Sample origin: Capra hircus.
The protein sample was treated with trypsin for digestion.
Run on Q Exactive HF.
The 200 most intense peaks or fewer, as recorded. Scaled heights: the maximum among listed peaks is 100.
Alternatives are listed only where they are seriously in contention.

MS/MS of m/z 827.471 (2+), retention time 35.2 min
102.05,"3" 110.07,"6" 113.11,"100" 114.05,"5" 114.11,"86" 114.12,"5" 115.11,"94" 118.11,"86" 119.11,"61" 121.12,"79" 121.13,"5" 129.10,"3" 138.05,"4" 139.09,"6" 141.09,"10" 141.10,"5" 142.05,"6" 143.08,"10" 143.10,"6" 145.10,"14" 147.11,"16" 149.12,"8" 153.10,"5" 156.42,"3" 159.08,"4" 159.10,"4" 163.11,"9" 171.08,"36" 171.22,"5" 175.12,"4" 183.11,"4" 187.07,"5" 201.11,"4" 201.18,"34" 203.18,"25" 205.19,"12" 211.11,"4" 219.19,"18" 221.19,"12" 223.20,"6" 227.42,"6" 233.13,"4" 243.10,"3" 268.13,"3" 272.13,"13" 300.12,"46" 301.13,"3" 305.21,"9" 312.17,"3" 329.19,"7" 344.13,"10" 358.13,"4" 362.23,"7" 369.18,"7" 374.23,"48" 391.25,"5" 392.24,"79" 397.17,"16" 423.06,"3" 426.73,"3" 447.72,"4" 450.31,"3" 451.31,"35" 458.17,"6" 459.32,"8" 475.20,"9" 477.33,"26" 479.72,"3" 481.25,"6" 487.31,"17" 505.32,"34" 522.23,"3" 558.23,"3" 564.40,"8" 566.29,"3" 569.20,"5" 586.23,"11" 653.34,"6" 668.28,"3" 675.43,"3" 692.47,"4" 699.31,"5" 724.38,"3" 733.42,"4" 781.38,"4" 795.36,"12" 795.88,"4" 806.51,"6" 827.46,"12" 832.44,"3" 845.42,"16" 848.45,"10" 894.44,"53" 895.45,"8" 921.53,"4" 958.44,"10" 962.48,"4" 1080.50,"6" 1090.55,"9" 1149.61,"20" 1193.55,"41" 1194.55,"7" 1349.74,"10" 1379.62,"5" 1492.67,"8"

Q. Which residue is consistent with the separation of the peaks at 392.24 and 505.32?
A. The residue matching the gap of 113.08 is leucine or isoleucine (L/I), residue mass 113.08.

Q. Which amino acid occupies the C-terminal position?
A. Residue: lysine (K).

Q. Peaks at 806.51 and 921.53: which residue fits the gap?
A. The separation is 115.02, consistent with aspartate (D) at residue mass 115.03.

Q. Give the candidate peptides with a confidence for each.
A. (itraq8)-SIPMDNQIK(itraq8), probability 99%

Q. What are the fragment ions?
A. 113.11 tag reporter, 114.11 tag reporter, 114.12 tag reporter, 115.11 tag reporter, 118.11 tag reporter, 119.11 tag reporter, 121.12 tag reporter, 305.21 whole tag, 344.13 int(PMD), 358.13 int(DNQ), 392.24 b1, 451.31 y1, 477.33 a2, 487.31 b2-H2O, 505.32 b2, 564.40 y2, 586.23 int(PMDNQ), 675.43 y3-NH3, 699.31 int(PMDNQI), 733.42 b4, 806.51 y4, 848.45 b5, 921.53 y5, 962.48 b6, 1090.55 b7, 1149.61 y7

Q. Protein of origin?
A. NAD(P)H dehydrogenase [quinone] 1 (A0A8C2S617), residues 294 to 302; number of other genes with the same peptide: 1.

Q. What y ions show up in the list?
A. y1, y2, y4, y5 and y7.

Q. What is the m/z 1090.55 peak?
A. What appears at m/z 1090.55 is b7, namely the first 7 residues (SIPMDNQ), charge 1+.

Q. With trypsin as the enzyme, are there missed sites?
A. No missed sites.